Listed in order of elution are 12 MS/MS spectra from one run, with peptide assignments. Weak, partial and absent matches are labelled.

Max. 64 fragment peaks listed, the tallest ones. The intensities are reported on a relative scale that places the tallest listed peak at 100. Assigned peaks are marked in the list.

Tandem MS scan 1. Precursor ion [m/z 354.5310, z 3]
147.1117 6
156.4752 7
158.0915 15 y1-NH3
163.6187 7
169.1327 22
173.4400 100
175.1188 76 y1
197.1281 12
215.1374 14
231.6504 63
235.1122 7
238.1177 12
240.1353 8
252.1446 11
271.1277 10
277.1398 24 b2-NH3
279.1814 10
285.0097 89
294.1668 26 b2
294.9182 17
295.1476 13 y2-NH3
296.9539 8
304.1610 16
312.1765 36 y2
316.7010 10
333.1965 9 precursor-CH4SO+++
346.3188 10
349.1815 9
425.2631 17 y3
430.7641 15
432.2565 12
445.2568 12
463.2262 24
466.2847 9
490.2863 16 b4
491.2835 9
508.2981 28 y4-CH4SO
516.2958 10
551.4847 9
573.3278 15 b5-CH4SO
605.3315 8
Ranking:
* HRPVM(+15.99)IHR, 90%
Bond coverage: 5 of 7
Species: Clostridioides difficile
Observed mass: 1060.571 Da
Order taken from the database: H1-R2, P3-V4

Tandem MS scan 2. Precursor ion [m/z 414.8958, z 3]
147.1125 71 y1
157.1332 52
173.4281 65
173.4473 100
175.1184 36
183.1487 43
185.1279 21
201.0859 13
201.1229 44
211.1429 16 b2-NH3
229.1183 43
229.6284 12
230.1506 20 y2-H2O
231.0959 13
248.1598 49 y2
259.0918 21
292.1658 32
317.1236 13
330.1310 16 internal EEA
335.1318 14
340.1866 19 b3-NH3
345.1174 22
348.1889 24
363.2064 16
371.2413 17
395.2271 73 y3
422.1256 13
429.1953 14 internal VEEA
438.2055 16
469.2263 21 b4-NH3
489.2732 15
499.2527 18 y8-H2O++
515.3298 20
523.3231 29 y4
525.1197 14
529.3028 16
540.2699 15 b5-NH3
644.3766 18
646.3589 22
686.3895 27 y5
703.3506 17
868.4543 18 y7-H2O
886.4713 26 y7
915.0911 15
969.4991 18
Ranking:
* KVEEAYKFTK, 95%
Bond coverage: 6 of 9
Species: Clostridioides difficile
Observed mass: 1241.666 Da
Order taken from the database: K1-E3, E4-A5

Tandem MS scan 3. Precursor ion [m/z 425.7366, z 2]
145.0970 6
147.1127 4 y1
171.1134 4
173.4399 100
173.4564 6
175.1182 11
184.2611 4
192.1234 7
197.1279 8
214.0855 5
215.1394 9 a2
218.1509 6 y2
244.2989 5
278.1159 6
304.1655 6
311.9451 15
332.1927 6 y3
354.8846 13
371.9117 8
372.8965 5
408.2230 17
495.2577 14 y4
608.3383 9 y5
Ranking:
* ELIYNAK, 95%
Bond coverage: 5 of 6
Species: Clostridioides difficile
Observed mass: 849.459 Da
Order taken from the database: E1-L2

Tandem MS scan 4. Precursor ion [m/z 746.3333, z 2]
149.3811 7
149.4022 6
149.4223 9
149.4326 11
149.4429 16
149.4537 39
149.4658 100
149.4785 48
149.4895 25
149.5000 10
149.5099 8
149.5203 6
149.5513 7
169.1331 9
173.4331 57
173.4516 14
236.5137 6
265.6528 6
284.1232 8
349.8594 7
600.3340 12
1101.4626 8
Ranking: no reliable match
Observed mass: 1490.652 Da

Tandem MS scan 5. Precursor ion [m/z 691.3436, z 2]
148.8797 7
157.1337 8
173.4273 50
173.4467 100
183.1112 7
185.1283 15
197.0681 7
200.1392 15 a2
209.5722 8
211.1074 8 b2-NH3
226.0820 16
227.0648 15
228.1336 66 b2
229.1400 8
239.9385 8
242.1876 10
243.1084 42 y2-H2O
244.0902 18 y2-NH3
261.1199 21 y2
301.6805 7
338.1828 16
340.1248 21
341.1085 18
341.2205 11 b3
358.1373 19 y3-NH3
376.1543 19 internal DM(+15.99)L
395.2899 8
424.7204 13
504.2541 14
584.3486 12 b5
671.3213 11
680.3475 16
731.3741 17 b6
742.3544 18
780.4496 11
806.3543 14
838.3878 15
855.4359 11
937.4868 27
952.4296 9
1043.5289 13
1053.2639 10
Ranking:
* INIKDM(+15.99)LYNQN, 85%
Bond coverage: 5 of 10
Species: Clostridioides difficile
Observed mass: 1380.673 Da
Order taken from the database: I1-N2, K4-D5, L7-N9, Q10-N11

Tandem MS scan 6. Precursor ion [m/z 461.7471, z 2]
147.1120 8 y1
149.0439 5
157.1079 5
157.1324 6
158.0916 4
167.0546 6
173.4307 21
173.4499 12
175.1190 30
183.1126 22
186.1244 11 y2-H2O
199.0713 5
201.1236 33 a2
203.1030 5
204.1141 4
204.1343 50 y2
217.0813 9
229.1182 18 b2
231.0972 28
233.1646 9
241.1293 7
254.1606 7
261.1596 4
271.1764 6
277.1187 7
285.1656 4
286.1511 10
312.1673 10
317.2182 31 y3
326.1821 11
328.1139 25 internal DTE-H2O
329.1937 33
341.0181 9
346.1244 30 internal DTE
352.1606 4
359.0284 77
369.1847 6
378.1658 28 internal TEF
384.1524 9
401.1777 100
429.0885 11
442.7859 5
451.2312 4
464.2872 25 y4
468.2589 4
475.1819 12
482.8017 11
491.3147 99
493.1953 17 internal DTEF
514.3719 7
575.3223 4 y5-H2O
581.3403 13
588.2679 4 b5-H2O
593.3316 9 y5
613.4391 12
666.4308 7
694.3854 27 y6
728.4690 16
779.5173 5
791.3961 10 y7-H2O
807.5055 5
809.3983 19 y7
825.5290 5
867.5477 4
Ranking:
* LDTEFIGK, 99%
Bond coverage: 7 of 7
Species: Clostridioides difficile
Observed mass: 921.480 Da
Order taken from the database: none
Probably mixed in: REDPRDVLILR/3 at m/z 461.27, with 175.1190 -> y1, 286.1511 -> b2, 401.1777 -> b3, 514.3719 -> y4, 613.4391 -> y5, 728.4690 -> y6

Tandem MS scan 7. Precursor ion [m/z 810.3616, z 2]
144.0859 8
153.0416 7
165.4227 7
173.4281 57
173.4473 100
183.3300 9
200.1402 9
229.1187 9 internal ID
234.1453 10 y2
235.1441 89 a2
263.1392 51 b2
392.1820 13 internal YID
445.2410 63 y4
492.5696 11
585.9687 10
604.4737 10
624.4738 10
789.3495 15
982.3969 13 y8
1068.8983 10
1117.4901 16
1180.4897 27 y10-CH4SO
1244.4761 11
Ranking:
* VYIDFEM(+15.99)NM(+15.99)PNSK, 80%
Observed mass: 1618.709 Da

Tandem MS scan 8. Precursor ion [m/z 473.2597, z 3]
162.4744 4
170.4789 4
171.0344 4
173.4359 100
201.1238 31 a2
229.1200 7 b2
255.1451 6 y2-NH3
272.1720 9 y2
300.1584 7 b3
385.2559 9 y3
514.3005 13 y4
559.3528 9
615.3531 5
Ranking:
* DLAKTFEVELPR, 90%
Bond coverage: 5 of 11
Species: Clostridioides difficile
Observed mass: 1416.757 Da
Order taken from the database: D1-L2, K4-V8, P11-R12

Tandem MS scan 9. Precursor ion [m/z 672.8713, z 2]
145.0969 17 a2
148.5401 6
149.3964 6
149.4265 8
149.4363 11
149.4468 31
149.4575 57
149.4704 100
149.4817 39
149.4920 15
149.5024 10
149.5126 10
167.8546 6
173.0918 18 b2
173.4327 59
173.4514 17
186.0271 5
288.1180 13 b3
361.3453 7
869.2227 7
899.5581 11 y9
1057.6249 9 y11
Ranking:
* TADSAGVDAIIALK, 60%
Observed mass: 1343.728 Da

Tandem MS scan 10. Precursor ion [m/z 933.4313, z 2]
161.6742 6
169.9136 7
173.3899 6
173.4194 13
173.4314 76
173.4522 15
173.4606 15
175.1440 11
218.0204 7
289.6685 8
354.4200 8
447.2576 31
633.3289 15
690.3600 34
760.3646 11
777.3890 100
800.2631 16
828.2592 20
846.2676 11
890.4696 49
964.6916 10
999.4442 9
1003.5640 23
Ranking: unassigned
Observed mass: 1864.848 Da

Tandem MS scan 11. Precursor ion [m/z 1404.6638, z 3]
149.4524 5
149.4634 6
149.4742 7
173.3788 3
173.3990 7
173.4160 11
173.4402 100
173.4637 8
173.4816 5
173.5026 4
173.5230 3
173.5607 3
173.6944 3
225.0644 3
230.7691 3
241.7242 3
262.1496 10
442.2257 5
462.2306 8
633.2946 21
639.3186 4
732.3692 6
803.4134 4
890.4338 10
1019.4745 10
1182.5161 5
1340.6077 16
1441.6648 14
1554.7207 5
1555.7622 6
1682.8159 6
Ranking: not identified
Observed mass: 4210.970 Da

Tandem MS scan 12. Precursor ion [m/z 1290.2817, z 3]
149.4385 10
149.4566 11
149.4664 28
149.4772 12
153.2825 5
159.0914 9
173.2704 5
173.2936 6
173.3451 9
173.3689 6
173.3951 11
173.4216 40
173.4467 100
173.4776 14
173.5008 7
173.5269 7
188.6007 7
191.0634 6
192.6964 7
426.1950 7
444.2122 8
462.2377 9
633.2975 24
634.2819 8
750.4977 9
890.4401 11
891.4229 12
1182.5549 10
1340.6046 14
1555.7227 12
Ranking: no confident match
Observed mass: 3867.823 Da

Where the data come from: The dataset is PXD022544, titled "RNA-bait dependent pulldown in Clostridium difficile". Sampled organism(s): Clostridioides difficile 630. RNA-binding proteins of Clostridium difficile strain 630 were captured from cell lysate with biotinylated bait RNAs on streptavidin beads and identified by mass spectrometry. Sample details: strain: 630; material: cell lysate; extract: RNA-bait pull-down eluate (streptavidin beads). The digestion used trypsin. Setup: Orbitrap Fusion, HCD.